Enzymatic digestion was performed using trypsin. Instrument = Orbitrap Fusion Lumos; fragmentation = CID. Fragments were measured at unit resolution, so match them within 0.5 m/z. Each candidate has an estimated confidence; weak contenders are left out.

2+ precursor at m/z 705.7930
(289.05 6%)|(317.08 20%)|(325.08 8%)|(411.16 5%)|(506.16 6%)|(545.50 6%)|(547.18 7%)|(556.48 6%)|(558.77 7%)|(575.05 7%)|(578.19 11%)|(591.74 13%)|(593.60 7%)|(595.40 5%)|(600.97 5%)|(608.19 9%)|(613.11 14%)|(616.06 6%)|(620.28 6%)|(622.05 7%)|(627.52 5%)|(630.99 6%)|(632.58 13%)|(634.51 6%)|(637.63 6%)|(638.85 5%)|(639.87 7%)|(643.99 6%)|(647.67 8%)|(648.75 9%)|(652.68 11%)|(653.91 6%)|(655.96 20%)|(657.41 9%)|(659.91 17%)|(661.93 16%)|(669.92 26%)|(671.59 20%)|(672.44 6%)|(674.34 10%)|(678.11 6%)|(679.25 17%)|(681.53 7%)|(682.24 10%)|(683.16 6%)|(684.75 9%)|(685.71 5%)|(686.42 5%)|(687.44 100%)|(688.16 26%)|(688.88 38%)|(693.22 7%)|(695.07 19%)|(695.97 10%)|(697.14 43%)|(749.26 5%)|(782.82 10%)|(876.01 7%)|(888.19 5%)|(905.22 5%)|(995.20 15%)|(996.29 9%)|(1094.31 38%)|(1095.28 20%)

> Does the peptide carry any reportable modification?
Yep: carbamidomethylation on the N-terminus, carbamidomethylation on C2 and carbamidomethylation on C9.

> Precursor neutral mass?
Subtract 1.00728 from the m/z and multiply the result by 2: 1409.571 Da.

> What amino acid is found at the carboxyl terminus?
Residue: lysine (K).

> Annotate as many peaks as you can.
506.16 [y4]; 749.26 [y6]; 995.20 [y8]; 1094.31 [y9]; 317.08 [b2]; 547.18 [b4]; 661.93 [b5]; 905.22 [b7]; 643.99 [b5-H2O]; 888.19 [b7-NH3]; 289.05 [a2]; 996.29 [y8 13C]; 1095.28 [y9 13C]

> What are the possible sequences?
(cam)-VC(cam)VMDNEQC(cam)AK - highly likely, 85%

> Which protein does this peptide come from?
Peptidase S1 domain-containing protein (PIBRA_LOCUS12789, A0A9P0TWU4, Pieris brassicae), residues 247 to 257 (shared; other genes: 2).

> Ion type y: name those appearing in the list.
y4, y6, y8 and y9.